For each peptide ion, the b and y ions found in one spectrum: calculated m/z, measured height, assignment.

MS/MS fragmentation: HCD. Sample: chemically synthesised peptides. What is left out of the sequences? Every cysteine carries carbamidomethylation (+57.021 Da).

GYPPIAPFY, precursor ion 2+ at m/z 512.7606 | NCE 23
182.081 999 y1+
221.092 150 b2+
318.145 30 b3+
329.150 60 y2+
426.202 230 y3+
497.239 170 y4+
528.282 60 b5+
599.319 350 b6+
696.372 40 b7+
707.376 100 y6+
804.429 500 y7+
843.440 430 b8+

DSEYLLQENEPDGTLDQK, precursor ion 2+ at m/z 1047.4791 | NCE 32
147.113 90 y1+
203.066 120 b2+
275.171 210 y2+
332.109 609 b3+
390.198 170 y3+
495.172 500 b4+
503.282 140 y4+
604.330 60 y5+
608.256 340 b5+
661.352 420 y6+
721.340 80 b6+
776.378 50 y7+
873.431 999 y8+
978.441 30 b8+
1002.474 130 y9+
1116.517 300 y10+
1245.559 260 y11+
1373.618 180 y12+
1486.702 290 y13+
1599.786 70 y14+

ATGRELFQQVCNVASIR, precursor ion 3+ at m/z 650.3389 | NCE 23
173.092 53 b2+
175.119 67 y1+
375.235 133 y3+
410.211 133 y7++
446.272 320 y4+
452.238 160 b8++
459.745 120 y8++
515.257 67 b5+
516.267 533 b9++
523.774 53 y9++
545.341 93 y5+
565.801 280 b10++
587.803 40 y10++
628.341 200 b6+
645.817 93 b11++
659.383 280 y6+
661.338 53 y11++
702.838 53 b12++
752.372 213 b13++
775.410 253 b7+
787.891 40 b14++
819.414 999 y7+
860.452 27 y14++
888.962 107 y15++
903.468 226 b8+
918.483 333 y8+
1031.527 200 b9+
1046.541 146 y9+
1130.595 133 b10+
1290.626 27 b11+

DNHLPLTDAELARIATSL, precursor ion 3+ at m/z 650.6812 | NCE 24
132.102 240 y1+
219.134 400 y2+
320.182 290 y3+
367.136 70 b3+
391.219 30 y4+
396.206 20 b7++
422.766 40 y8++
453.719 120 b8++
480.220 260 b4+
489.238 140 b9++
504.303 30 y5+
553.759 210 b10++
610.301 90 b11++
645.820 40 b12++
660.404 100 y6+
690.357 70 b6+
723.870 140 b13++
731.441 260 y7+
780.412 260 b14++
791.405 40 b7+
815.931 999 b15++
844.525 180 y8+
866.455 519 b16++
906.432 60 b8+
909.971 260 b17++
973.568 80 y9+
977.469 50 b9+
1106.511 80 b10+

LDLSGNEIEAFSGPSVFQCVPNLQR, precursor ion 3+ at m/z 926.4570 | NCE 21
175.119 80 y1+
229.118 20 b2+
303.178 80 y2+
314.182 70 y5++
342.202 20 b3+
363.716 30 y6++
416.262 30 y3+
429.234 30 b4+
443.732 20 y7++
507.761 60 y8++
530.305 30 y4+
581.295 140 y9++
600.299 20 b6+
627.357 999 y5+
630.830 20 y10++
722.872 170 y12++
726.426 180 y6+
729.341 80 b7+
751.383 170 y13++
794.899 230 y14++
842.425 120 b8+
868.433 150 y15++
886.456 310 y7+
903.951 100 y16++
968.473 70 y17++
971.468 110 b9+
1014.515 210 y8+
1025.015 30 y18++
1042.505 130 b10+
1146.557 10 y20++
1161.583 290 y9+
1175.068 20 y21++
1189.573 170 b11+
1218.584 20 y22++
1260.652 30 y10+
1276.606 100 b12+
1333.627 50 b13+
1444.737 20 y12+
1501.758 20 y13+
1517.712 20 b15+
1616.780 50 b16+
1763.849 20 b17+

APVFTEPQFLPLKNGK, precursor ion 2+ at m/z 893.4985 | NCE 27
147.113 340 y1+
169.097 190 b2+
204.134 100 y2+
268.166 160 b3+
318.177 200 y3+
415.234 90 b4+
446.272 100 y4+
516.282 80 b5+
571.340 90 y10++
645.324 350 b6+
656.409 709 y6+
759.919 270 y13++
769.493 110 y7+
857.980 310 y15++
870.436 70 b8+
1017.504 80 b9+
1130.588 190 b10+
1141.673 999 y10+
1270.715 160 y11+
1371.763 320 y12+
1518.832 230 y13+

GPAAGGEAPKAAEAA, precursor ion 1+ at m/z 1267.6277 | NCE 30
297.156 60 b4+
611.278 230 b8+
657.357 999 y7+
728.394 260 y8+
836.426 140 b10+
907.463 330 b11+
914.458 70 y10+
971.479 100 y11+
978.500 280 b12+
1042.516 90 y12+
1107.543 300 b13+
1178.580 170 b14+

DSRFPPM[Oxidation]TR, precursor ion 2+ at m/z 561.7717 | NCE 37
175.119 999 y1+
203.066 161 b2+
276.167 193 y2+
302.148 161 b5++
309.157 129 y5++
350.674 97 b6++
359.167 387 b3+
460.742 32 y7++
504.258 935 y8++
506.236 354 b4+
520.255 97 y4+
603.289 64 b5+
617.308 354 y5+
764.376 161 y6+

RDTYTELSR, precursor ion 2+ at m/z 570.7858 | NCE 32
175.119 999 y1+
262.151 80 y2+
272.135 300 b2+
373.183 70 b3+
375.235 480 y3+
483.730 40 b8++
504.278 110 y4+
536.246 100 b4+
605.325 110 y5+
637.294 160 b5+
766.337 929 b6+
768.389 160 y6+
869.436 450 y7+
879.421 320 b7+
966.453 330 b8+
984.463 500 y8+

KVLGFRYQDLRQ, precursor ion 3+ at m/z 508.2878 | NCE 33
147.076 70 y1+
228.171 40 b2+
416.262 360 y3+
531.289 20 y4+
554.301 20 b9++
563.294 20 y8++
591.804 240 y9++
648.346 999 y10++
697.881 589 y11++
822.410 10 y6+

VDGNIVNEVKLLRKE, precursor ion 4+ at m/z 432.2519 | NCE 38
148.060 70 y1+
215.103 310 b2+
272.124 140 b3+
276.155 120 y2+
329.716 30 y5++
386.167 380 b4+
393.763 220 y6++
432.257 460 y3+
443.298 230 y7++
499.251 160 b5+
507.819 90 y8++
545.341 579 y4+
564.840 559 y9++
614.375 310 y10++
658.425 999 y5+
670.917 60 y11++
727.938 10 y12++
786.520 929 y6+
885.588 430 y7+
1014.631 130 y8+
1128.674 140 y9+
1227.742 30 y10+

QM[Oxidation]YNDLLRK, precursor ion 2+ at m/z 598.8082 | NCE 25
147.113 220 y1+
276.101 430 b2+
303.214 300 y2+
379.730 30 y6++
416.298 250 y3+
439.165 70 b3+
461.261 190 y7++
525.755 879 b8++
529.382 689 y4+
534.779 250 y8++
553.208 50 b4+
644.409 280 y5+
668.234 120 b5+
758.452 370 y6+
781.319 40 b6+
921.515 999 y7+
1050.504 60 b8+
1068.551 110 y8+